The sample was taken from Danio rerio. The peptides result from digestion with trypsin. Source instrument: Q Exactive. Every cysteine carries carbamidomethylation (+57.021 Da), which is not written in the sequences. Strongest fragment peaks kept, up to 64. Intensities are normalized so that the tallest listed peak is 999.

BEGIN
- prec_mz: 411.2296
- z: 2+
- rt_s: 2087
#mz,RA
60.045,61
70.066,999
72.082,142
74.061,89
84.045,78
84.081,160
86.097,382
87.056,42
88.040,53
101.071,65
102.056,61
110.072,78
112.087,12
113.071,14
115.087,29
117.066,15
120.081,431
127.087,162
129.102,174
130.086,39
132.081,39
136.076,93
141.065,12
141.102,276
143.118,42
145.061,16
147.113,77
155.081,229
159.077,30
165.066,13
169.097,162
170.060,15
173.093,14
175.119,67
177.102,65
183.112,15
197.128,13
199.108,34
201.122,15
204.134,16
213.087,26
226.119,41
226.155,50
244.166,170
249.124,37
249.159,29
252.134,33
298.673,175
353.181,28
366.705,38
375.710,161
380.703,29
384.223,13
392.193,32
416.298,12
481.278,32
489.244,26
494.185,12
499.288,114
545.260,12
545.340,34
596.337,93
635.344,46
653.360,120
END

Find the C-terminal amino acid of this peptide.
Lysine, i.e. K.

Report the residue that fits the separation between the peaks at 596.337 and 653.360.
A gap of 57.023 fits glycine (G), residue mass 57.021.

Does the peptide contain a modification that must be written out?
No reportable modification.

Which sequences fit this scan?
- APGPPGTPK: 0.99

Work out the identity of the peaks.
70.066: imm(P)
74.061: imm(T)
84.081: imm(K-NH3)
127.087: int. PG-CO
129.102: y1-H2O
130.086: y1-NH3
141.065: int. GT-H2O
141.102: a2
147.113: y1
155.081: int. PG
159.077: int. GT
169.097: b2
199.108: int. TP
226.119: b3
226.155: y2-H2O
244.166: y2
252.134: int. PGP
298.673: y6++
353.181: int. PPGT
366.705: y8-H2O++
375.710: y8++
384.223: y4-H2O
481.278: y5-H2O
499.288: y5
596.337: y6
653.360: y7

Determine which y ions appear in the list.
y1, y2, y5, y6, y7 and y8.

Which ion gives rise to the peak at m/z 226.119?
For m/z 226.119, the assignment is b3: the first 3 residues (APG), charge 1+.

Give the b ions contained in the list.
b2 and b3.